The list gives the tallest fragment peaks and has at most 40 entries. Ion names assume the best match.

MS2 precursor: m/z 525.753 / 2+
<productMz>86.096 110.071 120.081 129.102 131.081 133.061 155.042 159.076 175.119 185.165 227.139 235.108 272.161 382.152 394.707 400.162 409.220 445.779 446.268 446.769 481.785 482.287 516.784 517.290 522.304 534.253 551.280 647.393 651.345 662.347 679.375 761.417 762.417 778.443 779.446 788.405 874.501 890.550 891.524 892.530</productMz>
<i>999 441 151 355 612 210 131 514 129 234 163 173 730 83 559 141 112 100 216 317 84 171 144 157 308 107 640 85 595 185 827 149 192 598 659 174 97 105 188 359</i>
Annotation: {"175.119": "y_1", "409.220": "y_3", "522.304": "y_4", "651.345": "y_5", "788.405": "y_6", "394.707": "y_6 2+", "400.162": "b_3", "382.152": "b_3-H2O", "235.108": "a_2", "86.096": "imm. L/I", "110.071": "imm. H", "120.081": "imm. F"}
Interpretation: DFHEIYAR
P(correct): 99%
Intensity explained: 32%; Bond coverage: 5 of 7; Measured neutral mass: 1049.491 Da

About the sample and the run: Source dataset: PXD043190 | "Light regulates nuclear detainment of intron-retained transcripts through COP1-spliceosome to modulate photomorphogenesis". Sample from Arabidopsis thaliana. Recorded for this sample: genotype: DCS2 overexpression (YFP tag); treatment: immunoprecipitation bait DCS2 (YFP tag). Proteins were cut into peptides with trypsin. How were the spectra acquired? On Orbitrap Fusion, using HCD.